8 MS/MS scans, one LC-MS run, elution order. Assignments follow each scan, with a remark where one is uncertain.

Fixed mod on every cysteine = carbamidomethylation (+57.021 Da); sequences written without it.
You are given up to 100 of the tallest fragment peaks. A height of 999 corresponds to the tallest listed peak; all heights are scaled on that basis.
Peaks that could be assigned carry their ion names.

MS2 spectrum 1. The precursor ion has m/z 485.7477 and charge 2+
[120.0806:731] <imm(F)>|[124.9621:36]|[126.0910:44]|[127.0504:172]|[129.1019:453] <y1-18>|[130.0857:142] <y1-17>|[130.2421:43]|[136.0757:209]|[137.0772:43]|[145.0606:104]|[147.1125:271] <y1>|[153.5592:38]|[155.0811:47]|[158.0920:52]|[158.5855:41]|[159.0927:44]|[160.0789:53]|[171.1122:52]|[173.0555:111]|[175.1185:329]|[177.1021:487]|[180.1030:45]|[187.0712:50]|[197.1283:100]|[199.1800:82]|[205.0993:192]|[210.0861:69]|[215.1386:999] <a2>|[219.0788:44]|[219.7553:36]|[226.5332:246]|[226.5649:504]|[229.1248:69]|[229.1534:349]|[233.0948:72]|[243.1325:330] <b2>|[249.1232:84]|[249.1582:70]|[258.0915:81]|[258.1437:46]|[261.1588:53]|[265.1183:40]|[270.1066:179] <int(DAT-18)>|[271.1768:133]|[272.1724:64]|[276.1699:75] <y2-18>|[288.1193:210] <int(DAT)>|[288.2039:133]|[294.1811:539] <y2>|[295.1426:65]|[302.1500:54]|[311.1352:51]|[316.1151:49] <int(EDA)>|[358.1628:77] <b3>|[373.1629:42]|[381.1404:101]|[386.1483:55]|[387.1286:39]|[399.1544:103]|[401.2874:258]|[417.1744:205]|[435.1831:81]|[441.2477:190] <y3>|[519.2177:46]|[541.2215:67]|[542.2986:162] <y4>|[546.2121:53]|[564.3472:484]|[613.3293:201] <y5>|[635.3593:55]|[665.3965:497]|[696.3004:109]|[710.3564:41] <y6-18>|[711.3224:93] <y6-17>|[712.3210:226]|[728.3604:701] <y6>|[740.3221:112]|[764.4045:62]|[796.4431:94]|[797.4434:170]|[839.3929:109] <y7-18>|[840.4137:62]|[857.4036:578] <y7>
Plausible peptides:
#1 LEDATFFK (99%)
Modifications: none
Cleavages seen: 7 of 7
Protein match: 4Fe-4S dicluster domain-containing protein (CBS1_01715, A0ABX5QUE9)
Taxon: Fervidobacterium changbaicum
Residues whose order the peaks leave open: none
Probable second peptide in the scan: GDMTYILR, 2+, precursor 484.75. Ions: 173.0555 [b2]; 175.1185 [y1]; 288.2039 [y2]; 401.2874 [y3]; 564.3472 [y4]; 665.3965 [y5]; 796.4431 [y6]

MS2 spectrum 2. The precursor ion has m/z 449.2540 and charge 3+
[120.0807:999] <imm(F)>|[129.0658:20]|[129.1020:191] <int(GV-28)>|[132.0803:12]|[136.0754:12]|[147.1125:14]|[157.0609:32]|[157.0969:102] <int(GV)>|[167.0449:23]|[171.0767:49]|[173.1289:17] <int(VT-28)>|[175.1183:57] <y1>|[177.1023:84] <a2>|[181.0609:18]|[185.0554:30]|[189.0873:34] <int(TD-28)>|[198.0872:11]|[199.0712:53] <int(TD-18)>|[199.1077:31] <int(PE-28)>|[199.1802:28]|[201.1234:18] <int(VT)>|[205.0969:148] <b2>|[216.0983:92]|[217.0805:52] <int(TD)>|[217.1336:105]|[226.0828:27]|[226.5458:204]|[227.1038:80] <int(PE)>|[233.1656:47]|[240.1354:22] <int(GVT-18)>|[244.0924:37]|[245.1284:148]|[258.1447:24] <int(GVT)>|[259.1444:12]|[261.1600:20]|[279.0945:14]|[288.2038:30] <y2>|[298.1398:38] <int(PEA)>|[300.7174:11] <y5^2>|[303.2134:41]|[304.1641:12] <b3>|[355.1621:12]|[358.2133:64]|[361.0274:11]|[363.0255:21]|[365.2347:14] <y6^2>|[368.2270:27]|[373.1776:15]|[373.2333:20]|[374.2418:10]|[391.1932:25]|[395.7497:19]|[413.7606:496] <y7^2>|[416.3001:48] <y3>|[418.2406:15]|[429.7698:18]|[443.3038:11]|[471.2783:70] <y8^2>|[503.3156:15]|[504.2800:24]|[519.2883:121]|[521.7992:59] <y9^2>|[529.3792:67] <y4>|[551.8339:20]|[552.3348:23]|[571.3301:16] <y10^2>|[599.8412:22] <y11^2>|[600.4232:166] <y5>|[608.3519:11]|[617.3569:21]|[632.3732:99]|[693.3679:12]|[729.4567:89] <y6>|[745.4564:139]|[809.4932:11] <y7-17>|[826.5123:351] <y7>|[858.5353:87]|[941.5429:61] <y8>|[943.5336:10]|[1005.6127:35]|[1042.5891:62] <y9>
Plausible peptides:
#1 FGVTDPEALKLR (99%)
Modifications: none
Cleavages seen: 11 of 11
Protein match: Methylmalonyl-CoA mutase (CBS1_07760, A0ABX5QT30)
Taxon: Fervidobacterium changbaicum
Residues whose order the peaks leave open: none

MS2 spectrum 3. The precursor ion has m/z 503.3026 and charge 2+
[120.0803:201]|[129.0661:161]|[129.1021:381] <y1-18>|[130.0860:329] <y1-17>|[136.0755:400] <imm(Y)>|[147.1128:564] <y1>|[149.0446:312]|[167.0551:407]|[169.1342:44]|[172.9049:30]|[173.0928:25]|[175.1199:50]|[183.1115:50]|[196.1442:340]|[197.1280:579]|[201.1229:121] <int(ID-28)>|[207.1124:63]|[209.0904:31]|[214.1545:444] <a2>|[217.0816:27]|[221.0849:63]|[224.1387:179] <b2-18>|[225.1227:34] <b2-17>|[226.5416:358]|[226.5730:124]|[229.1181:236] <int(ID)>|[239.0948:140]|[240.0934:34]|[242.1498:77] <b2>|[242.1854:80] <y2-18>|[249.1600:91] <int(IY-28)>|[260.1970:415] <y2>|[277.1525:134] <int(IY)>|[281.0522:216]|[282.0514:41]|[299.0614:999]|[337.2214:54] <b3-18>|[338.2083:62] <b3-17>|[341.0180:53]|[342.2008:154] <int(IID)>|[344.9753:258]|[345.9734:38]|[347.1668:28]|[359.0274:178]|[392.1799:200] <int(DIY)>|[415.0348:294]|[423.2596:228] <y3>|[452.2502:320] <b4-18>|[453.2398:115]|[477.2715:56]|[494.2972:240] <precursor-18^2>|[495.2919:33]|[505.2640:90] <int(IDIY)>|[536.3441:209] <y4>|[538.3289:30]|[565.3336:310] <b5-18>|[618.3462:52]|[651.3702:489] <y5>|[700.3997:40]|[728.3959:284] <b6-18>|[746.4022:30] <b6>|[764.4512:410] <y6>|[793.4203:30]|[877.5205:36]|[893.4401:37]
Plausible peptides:
#1 QIIDIYLK (99%)
Modifications: none
Cleavages seen: 6 of 7
Protein match: ATP-dependent Clp protease ATP-binding subunit (CBS1_09275, A0ABX5QTW8)
Taxon: Fervidobacterium changbaicum
Residues whose order the peaks leave open: Q1-I2

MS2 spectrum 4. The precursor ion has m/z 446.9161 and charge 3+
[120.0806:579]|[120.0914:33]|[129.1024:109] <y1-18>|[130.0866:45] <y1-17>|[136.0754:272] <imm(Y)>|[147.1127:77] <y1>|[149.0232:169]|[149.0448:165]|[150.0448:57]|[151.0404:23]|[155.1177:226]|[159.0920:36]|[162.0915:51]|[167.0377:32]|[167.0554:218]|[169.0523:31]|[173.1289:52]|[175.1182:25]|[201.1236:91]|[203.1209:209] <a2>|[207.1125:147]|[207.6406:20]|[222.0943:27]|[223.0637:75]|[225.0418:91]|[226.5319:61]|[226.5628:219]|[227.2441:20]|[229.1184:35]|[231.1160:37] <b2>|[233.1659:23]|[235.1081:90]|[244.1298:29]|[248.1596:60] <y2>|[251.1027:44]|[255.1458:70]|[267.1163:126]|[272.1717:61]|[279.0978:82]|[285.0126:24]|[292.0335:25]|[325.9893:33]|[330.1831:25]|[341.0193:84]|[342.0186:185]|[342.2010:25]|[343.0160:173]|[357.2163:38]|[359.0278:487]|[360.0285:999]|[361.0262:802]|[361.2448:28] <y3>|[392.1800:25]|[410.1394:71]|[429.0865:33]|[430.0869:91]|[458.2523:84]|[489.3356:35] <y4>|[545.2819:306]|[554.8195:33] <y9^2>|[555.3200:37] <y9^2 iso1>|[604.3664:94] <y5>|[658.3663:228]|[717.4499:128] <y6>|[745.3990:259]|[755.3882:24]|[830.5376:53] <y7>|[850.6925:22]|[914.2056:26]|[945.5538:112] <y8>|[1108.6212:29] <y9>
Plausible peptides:
#1 VMYDILDKITK (45%)
#2 VMYDLLDKITK (45%)
Mass alone cannot separate the I and L versions.
Probable second peptide in the scan: FSISWPR, 2+, precursor 446.74. Ions: 175.1182 [y1]; 235.1081 [b2]; 272.1717 [y2]; 458.2523 [y3]; 545.2819 [y4]; 658.3663 [y5]; 745.3990 [y6]

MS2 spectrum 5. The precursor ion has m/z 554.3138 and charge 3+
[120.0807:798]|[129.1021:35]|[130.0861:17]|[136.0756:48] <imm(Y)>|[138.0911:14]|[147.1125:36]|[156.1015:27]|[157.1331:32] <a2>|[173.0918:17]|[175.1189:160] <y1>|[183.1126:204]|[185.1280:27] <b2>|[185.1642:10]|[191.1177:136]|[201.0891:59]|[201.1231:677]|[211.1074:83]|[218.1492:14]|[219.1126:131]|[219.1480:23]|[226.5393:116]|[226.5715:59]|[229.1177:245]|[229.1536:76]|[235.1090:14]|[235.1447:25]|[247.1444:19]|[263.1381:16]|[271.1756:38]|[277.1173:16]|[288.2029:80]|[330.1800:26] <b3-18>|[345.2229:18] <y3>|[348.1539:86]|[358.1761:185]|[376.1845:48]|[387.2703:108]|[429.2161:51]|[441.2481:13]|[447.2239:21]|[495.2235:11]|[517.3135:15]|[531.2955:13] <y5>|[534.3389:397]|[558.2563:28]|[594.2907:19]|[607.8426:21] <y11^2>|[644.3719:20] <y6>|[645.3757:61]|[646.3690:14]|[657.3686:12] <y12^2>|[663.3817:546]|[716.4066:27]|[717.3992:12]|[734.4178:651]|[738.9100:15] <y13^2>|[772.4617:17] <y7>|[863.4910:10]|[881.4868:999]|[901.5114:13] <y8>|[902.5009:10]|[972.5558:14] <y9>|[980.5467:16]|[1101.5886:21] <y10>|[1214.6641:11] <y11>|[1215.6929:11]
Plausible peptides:
#1 IAYVLEAEKLADAVR (90%)
Modifications: none
Cleavages seen: 11 of 14
Protein match: Aminotransferase (CBS1_05355, A0ABX5QRW2)
Taxon: Fervidobacterium changbaicum
Residues whose order the peaks leave open: I1-A2, A11-D12, A13-V14
Probable second peptide in the scan: EVFAEFVIR, 2+, precursor 555.30. Ions: 229.1177 [b2]; 288.2029 [y2]; 376.1845 [b3]; 387.2703 [y3]; 447.2239 [b4]; 534.3389 [y4]; 663.3817 [y5]; 734.4178 [y6]; 881.4868 [y7]

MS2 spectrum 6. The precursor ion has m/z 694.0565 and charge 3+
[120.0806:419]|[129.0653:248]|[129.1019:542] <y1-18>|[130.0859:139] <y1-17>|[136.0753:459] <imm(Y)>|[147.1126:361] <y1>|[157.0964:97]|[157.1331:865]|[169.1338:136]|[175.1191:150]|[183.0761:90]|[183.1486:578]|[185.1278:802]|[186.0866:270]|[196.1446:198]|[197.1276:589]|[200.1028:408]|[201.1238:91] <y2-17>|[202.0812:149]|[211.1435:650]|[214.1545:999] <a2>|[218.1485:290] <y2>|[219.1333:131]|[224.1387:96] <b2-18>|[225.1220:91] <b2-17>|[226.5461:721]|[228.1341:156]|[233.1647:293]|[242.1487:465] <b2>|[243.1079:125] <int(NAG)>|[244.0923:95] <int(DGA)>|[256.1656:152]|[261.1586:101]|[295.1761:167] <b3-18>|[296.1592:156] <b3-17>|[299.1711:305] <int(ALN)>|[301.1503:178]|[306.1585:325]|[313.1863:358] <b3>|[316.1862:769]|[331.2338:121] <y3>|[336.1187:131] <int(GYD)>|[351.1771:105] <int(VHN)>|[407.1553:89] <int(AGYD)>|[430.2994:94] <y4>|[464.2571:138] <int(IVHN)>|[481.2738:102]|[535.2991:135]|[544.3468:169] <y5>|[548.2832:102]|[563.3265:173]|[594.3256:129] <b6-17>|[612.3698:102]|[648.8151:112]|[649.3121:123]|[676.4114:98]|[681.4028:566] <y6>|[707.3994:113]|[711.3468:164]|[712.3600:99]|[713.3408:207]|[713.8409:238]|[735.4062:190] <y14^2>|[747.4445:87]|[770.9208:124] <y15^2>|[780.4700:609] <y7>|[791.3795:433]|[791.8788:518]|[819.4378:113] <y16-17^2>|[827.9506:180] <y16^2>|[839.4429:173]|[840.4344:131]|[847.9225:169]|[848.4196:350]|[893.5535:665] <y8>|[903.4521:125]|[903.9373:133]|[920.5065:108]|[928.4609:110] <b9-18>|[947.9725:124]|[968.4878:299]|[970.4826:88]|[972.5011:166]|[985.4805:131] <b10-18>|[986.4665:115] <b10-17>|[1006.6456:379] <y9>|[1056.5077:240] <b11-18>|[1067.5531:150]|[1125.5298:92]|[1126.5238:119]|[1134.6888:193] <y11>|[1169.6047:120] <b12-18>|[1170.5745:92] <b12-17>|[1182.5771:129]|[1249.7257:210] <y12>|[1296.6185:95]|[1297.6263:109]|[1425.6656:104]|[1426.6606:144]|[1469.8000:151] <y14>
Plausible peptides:
#1 QIALNAGYDGAIIVHNVLAK (99%)
Modifications: none
Cleavages seen: 16 of 19
Protein match: Chaperonin GroEL (groL, A0ABX5QTC8)
Taxon: Fervidobacterium changbaicum
Residues whose order the peaks leave open: Q1-I2, G7-Y8, G10-A11
Probable second peptide in the scan: ALAQLGVENDVEKYIEMR, 3+, precursor 693.36. Ions: 175.1191 [y1]; 185.1278 [b2]; 256.1656 [b3]; 306.1585 [y2]; 548.2832 [y4]; 711.3468 [y5]; 839.4429 [y6]; 968.4878 [y7]; 1067.5531 [y8]; 1182.5771 [y9]; 1296.6185 [y10]; 1425.6656 [y11]

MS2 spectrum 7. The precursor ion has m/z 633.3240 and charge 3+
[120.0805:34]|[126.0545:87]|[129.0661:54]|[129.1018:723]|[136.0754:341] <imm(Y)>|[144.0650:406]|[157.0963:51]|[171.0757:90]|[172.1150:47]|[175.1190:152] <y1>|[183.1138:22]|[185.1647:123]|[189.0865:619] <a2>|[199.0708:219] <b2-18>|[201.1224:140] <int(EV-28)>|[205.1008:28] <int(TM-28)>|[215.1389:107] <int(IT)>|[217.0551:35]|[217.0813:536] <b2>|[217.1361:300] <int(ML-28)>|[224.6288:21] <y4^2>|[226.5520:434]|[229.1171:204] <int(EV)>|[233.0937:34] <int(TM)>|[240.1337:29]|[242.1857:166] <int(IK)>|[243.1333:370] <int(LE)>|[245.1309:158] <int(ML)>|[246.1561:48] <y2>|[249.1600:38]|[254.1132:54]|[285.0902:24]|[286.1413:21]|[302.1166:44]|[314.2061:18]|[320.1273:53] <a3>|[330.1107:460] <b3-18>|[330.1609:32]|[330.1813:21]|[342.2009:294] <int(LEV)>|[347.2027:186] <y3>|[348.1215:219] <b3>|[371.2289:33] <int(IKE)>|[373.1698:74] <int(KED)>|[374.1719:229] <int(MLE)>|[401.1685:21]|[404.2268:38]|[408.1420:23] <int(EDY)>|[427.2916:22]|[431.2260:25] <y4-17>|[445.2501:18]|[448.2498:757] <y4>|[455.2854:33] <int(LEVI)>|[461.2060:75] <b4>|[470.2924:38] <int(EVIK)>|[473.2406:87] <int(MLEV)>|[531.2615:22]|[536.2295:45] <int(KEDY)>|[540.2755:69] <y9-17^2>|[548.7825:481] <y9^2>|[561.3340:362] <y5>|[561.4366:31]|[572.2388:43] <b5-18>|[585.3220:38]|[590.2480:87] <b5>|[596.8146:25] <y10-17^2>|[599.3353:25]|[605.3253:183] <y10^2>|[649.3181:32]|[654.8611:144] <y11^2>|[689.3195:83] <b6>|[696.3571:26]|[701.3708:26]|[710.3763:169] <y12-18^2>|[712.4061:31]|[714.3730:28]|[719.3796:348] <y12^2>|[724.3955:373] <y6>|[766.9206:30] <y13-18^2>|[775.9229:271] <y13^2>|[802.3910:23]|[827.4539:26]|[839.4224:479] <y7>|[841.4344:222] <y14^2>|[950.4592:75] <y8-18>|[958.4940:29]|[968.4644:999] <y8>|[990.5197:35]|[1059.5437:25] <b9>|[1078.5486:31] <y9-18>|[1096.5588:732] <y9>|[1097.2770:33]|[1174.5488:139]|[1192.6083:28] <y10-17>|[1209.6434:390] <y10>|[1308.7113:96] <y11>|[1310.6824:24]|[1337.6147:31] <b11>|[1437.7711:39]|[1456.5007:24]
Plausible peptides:
#1 DTMLEVIKEDYITTAR (99%)
Modifications: none
Cleavages seen: 14 of 15
Protein match: ABC transporter permease (CBS1_04835, A0ABX5QSH0)
Taxon: Fervidobacterium changbaicum
Residues whose order the peaks leave open: D1-T2

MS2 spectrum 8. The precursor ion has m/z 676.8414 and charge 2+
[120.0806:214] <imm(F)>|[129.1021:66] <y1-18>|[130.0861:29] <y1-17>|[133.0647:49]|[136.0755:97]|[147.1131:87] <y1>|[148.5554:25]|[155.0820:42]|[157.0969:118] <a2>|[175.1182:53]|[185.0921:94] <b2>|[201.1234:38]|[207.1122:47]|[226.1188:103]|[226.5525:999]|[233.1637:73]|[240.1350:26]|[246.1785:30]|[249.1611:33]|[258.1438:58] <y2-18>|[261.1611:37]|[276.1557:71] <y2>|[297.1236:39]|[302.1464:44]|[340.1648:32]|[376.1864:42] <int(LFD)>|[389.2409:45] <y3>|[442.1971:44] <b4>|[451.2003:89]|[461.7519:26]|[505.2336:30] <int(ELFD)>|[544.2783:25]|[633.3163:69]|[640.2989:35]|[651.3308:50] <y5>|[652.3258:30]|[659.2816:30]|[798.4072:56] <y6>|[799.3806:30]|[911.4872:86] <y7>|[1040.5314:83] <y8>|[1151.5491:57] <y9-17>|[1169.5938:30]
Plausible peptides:
#1 SPQELFDFIEK (99%)
Modifications: none
Cleavages seen: 8 of 10
Protein match: 4Fe-4S dicluster domain-containing protein (CBS1_01715, A0ABX5QUE9)
Taxon: Fervidobacterium changbaicum
Residues whose order the peaks leave open: S1-P2, D7-F8

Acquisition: Origin (species): Fervidobacterium changbaicum. Conditions of this sample: strain: CBS-1; genome: CP026721. Proteins were cut into peptides with trypsin. Run on Orbitrap Exploris 480.